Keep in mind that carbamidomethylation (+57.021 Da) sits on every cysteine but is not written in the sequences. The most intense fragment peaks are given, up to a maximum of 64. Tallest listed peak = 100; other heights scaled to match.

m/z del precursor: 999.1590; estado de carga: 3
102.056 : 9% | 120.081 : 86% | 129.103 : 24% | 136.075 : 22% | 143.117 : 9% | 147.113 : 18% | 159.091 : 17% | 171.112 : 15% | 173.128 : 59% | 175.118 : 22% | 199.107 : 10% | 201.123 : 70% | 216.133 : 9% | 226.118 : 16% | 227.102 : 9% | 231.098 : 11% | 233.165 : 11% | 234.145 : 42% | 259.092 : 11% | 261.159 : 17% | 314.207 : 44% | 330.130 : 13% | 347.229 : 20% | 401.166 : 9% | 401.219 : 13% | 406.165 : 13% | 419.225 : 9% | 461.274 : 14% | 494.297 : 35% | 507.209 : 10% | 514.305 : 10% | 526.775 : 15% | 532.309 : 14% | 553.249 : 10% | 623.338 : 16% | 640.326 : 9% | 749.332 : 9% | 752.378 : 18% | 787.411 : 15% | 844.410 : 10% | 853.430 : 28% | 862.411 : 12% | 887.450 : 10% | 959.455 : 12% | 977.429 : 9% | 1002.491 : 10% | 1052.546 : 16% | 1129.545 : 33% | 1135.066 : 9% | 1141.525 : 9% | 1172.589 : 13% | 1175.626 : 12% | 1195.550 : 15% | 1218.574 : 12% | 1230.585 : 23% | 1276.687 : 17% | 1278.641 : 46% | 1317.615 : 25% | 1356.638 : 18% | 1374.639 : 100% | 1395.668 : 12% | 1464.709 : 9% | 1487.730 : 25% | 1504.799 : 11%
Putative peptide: SIIFASWGAEEFGLIGSTEFTEEFLSK
Probability: 99%
PTMs: none; Formula: C140H203N29O44; Monoisotopic mass: 2994.4539 Da; Error: +0.4 ppm; Observed mass: 2994.455 Da
Fragment ions: y1+ (147.113), y2+ (234.145), y3+ (347.229), y4+ (494.297), y5+ (623.338), y6+ (752.378), y7+ (853.430), y9+ (1129.545), y10+ (1230.585), y11+ (1317.615), y12+ (1374.639), y13+ (1487.730), b2+ (201.123), b3+ (314.207), b4+ (461.274), b5+ (532.309), b13+ (1395.668), y1-H2O+ (129.103), y2-H2O+ (216.133), y12-H2O+ (1356.638), b5-H2O+ (514.305), b7-H2O+ (787.411), a2+ (173.128), internal-GL-CO (143.117), internal-GL (171.112), internal-TE (231.098), internal-IF-CO (233.165), internal-EE (259.092), internal-IF (261.159), internal-AEE (330.130), internal-IFAS (419.225), internal-EFTE (507.209), imm E (102.056), imm F (120.081), imm W (159.091)

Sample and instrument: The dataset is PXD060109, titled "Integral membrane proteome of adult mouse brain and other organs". Source species: Mus musculus. Label-free quantitative proteomics of integral membrane fractions from brain and other organs of adult wild-type mice, used to compare the abundance of calcium transport systems (PMCA, NCX, SERCA) across tissues. There is one run per tissue. Recorded for this sample: genotype: wild type; material: intestine; extract: integral membrane fraction (carbonate-extracted); time: adult. Protein cleavage by trypsin.